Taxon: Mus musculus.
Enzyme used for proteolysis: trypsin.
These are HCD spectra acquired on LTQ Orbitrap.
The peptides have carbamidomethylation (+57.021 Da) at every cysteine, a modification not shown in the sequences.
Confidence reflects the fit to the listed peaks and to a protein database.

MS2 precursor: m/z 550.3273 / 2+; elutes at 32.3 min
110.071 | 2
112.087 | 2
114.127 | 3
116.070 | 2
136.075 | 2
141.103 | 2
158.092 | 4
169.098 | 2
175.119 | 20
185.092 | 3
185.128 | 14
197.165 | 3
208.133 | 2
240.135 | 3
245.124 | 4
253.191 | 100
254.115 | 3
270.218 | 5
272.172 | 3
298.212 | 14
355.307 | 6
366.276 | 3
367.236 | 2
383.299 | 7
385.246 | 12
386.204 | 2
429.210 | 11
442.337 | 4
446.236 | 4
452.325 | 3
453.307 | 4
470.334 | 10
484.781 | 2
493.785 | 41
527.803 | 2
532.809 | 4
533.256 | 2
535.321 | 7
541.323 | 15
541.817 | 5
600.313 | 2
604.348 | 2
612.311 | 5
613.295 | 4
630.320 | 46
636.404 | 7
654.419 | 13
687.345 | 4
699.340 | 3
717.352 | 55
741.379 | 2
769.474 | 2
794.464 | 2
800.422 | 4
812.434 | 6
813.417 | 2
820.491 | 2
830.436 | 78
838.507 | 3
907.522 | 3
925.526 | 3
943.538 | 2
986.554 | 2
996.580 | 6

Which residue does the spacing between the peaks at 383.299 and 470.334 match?
For a gap of 87.035, the match is serine (S), with residue mass 87.032.

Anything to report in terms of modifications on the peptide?
Yes, this peptide has dimethylation on K2.

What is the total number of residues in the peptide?
Peptide length = 10 residues.

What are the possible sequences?
LK(me2)LSPSPSSR (90%)

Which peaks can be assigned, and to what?
immonium R-NH3 112.087
y1-NH3 158.092
y1 175.119
int SP 185.092
y2-NH3 245.124
b2-NH3 253.191
b2 270.218
a3 355.307
b3-NH3 366.276
b7-H2O++ 367.236
b3 383.299
y4-NH3 429.210
a4 442.337
y4 446.236
b4-H2O 452.325
b4-NH3 453.307
b4 470.334
y9-H2O++ 484.781
y9++ 493.785
precursor-H2O++ 541.323
precursor-NH3++ 541.817
y6-H2O 612.311
y6-NH3 613.295
y6 630.320
b6-H2O 636.404
b6 654.419
y7-H2O 699.340
y7 717.352
y8-H2O 812.434
y8-NH3 813.417
b8-H2O 820.491
y8 830.436
b8 838.507
b9-H2O 907.522
b9 925.526
y9 986.554